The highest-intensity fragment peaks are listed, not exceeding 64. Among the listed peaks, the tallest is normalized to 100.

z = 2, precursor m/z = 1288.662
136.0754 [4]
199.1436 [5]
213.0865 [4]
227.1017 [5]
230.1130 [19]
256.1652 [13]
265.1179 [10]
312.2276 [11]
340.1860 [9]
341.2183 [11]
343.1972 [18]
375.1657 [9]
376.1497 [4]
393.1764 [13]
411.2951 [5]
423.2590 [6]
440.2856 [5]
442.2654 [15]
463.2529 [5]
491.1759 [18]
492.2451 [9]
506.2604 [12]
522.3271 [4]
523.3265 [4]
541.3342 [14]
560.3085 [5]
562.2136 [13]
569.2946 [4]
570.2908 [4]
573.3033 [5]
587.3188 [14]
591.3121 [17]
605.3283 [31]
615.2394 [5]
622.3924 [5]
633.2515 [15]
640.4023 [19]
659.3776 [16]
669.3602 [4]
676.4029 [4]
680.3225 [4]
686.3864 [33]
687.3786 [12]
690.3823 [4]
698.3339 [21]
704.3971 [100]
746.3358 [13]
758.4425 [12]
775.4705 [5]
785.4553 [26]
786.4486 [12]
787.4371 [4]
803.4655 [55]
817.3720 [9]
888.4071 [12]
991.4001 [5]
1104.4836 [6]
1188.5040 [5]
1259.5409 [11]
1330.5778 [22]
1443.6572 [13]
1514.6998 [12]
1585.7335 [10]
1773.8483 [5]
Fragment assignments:
ion	m/z
y17	1773.8483
b2 +VV	199.1436
b4 +YT	463.2529
b5 +Q	591.3121
b6 +L	704.3971
b7 +V	803.4655
b5-H2O	573.3033
b6-H2O	686.3864
b7-H2O	785.4553
a6	676.4029
a7	775.4705
internal AAL	256.1652
internal PEI	340.1860
internal QLV	341.2183
internal TQL	343.1972
internal YTQ-H2O	375.1657
internal PDY	376.1497
internal YTQ	393.1764
internal TQLV	442.2654
internal PDYD	491.1759
internal VYTQ	492.2451
internal YTQL	506.2604
internal PDYDA	562.2136
internal PEITQ	569.2946
internal PDYDAA	633.2515
internal PEITQE	698.3339
imm Y	136.0754
Call: VVYTQLVPEITQEPDYDAALAALG
Chance of being right: 60%

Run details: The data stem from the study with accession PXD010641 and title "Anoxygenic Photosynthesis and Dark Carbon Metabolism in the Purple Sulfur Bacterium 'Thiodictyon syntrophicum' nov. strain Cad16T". This sample is of Candidatus Thiodictyon syntrophicum str. Cad16 origin. Cell pellets lysed in sodium deoxycholate, sonicated, digested with iST kit; nanoLC C18 column, Q Exactive DDA, label-free quantification with MaxQuant. Conditions of this sample: strain: Cad16T; genome: GCA_002813775.1; material: cells from in situ dialysis bag culture; medium: autotrophic Pfennig's medium II; setting: Lake Cadagno chemocline, in situ. Proteolysis: trypsin. Note that the data were acquired on Q Exactive with HCD fragmentation.